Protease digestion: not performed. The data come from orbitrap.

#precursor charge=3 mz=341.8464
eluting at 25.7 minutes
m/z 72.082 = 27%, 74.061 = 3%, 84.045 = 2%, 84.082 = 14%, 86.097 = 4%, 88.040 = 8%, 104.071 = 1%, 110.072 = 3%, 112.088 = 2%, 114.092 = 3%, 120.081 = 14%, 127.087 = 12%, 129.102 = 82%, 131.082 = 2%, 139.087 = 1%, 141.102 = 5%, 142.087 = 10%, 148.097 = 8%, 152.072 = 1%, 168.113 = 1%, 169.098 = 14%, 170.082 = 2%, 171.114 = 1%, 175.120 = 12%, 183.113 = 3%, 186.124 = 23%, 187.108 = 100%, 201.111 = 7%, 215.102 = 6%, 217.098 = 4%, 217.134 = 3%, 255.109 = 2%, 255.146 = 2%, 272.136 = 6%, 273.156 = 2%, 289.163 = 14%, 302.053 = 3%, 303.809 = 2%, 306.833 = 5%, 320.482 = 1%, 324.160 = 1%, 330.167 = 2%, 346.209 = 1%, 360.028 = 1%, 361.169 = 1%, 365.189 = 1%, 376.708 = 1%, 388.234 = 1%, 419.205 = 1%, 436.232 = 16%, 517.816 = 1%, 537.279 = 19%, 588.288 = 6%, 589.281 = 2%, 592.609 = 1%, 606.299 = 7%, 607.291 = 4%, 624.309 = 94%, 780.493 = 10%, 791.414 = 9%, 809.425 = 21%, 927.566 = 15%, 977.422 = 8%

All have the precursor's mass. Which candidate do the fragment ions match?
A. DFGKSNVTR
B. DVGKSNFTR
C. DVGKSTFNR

C, sequence DVGKSTFNR. Matched b and y ions: 1 for A, 6 for B and 8 for C.

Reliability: 0.99
Identified fragments:
72.082 → imm V
74.061 → imm T
84.082 → imm K-NH3
88.040 → a1
112.088 → imm R-NH3
120.081 → imm F
175.120 → y1
186.124 → int. GK
187.108 → a2
215.102 → b2
255.146 → int. GKS-H2O
272.136 → y2-NH3
273.156 → int. GKS
289.163 → y2
376.708 → y6²⁺
419.205 → y3-NH3
436.232 → y3
537.279 → y4
606.299 → y5-H2O
607.291 → y5-NH3
624.309 → y5
791.414 → y7-H2O
809.425 → y7